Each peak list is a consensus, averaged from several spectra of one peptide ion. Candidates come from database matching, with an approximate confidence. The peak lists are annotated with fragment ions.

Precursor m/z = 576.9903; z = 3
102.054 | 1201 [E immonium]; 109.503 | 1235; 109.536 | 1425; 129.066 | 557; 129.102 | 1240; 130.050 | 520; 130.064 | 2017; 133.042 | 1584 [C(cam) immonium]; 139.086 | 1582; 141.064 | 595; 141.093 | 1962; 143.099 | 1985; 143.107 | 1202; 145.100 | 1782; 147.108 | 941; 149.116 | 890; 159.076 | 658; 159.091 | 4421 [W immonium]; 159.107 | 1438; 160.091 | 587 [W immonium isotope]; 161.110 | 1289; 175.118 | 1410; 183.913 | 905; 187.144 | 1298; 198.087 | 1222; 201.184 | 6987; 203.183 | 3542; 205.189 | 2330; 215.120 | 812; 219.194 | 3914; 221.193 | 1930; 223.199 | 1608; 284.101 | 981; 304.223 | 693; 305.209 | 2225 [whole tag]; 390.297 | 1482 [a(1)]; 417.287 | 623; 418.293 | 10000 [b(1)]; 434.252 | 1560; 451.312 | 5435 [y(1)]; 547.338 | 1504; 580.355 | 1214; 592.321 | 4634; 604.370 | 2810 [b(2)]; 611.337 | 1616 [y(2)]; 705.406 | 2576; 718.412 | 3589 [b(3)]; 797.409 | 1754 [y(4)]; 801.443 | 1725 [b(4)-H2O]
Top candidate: [+304.2054]-LWNTLGEC[+57.0215]K[+304.2054] 99%
PTMs: an iTRAQ 8-plex tag on the N-terminus, carbamidomethylation on C8 and an iTRAQ 8-plex tag on K9
Calculated monoisotopic mass: 1727.9490 Da
Share of listed intensity explained: 39%

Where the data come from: organism=Arabidopsis thaliana. Precursor fragmentation: HCD.